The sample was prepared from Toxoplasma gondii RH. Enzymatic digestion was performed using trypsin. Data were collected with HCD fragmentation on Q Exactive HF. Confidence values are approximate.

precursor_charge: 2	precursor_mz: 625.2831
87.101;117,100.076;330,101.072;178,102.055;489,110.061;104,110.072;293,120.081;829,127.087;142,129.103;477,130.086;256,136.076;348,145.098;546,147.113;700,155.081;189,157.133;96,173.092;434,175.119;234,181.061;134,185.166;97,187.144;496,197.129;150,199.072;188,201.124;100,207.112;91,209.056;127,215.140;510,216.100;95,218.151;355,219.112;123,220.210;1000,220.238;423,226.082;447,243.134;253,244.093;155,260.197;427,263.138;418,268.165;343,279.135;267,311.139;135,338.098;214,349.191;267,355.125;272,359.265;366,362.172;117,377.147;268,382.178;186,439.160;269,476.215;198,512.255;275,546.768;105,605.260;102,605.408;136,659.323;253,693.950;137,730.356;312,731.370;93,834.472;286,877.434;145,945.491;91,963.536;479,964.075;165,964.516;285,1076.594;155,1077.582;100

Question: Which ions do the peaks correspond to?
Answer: y1 at 147.11 | y2 at 218.15 | y3 at 349.19 | y4 at 512.26 | y5 at 659.32 | y6 at 730.36 | y7 at 877.43 | b2 at 244.09 | y1-H2O at 129.10 | y1-NH3 at 130.09 | y2-NH3 at 201.12 | b2-H2O at 226.08 | b3-H2O at 355.13 | a1 at 102.06 | a2 at 216.10 | internal-AFY at 382.18 | F immonium at 120.08 | Y immonium at 136.08

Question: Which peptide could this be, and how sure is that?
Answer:
- ENEFAFYMAK | confident